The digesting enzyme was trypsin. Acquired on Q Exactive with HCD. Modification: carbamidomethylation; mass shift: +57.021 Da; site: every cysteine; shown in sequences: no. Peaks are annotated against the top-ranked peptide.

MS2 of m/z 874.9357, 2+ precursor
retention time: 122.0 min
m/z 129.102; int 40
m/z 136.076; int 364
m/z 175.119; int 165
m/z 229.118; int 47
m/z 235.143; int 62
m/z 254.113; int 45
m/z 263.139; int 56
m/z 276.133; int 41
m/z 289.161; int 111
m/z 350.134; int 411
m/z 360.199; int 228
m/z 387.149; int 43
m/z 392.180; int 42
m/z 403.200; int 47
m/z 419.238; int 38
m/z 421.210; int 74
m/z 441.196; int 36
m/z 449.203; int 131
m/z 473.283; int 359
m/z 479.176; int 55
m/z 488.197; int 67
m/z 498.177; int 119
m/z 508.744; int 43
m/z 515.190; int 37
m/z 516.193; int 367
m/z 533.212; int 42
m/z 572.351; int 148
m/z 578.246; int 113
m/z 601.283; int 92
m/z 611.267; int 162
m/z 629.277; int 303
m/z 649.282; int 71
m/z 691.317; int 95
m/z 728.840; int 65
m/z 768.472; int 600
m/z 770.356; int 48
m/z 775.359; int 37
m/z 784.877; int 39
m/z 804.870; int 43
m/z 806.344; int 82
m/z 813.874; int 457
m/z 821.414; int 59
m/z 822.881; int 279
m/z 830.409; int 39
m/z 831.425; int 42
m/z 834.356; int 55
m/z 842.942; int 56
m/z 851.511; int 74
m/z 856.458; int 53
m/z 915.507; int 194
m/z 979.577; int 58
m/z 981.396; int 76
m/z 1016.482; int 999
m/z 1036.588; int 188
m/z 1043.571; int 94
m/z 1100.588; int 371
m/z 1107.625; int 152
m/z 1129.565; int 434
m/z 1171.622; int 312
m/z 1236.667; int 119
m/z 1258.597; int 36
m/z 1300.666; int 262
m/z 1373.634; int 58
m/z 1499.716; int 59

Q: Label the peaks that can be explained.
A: y1 +R = 175.119, y2 +N = 289.161, y3 +A = 360.199, y4 +L = 473.283, y5 +V = 572.351, y7 +PV = 768.472, y8 +M(+15.99) = 915.507, y9 +Q = 1043.571, y10 +G = 1100.588, y11 +A = 1171.622, y12 +E = 1300.666, b3 +ADY = 350.134, b4 +V = 449.203, b5 +E = 578.246, b6 +A = 649.282, b8 +GQ = 834.356, b9 +M(+15.99) = 981.396, y8-CH4SO = 851.511, y10-CH4SO = 1036.588, y11-CH4SO = 1107.625, y12-CH4SO = 1236.667, y15-H2O(2+) = 830.409, a4 = 421.210, internal-VE = 229.118, internal-YV-CO = 235.143, internal-YV = 263.139, internal-YVE = 392.180, immonium Y = 136.076

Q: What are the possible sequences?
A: ADYVEAGQM(+15.99)PVVLANR, very high

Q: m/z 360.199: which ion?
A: m/z 360.199 is y3: the last 3 residues (ANR), charge 1+.

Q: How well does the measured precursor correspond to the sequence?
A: The expected m/z is 874.9354, making the error +0.3 ppm.

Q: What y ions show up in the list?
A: y1, y2, y3, y4, y5, y7, y8, y9, y10, y11 and y12.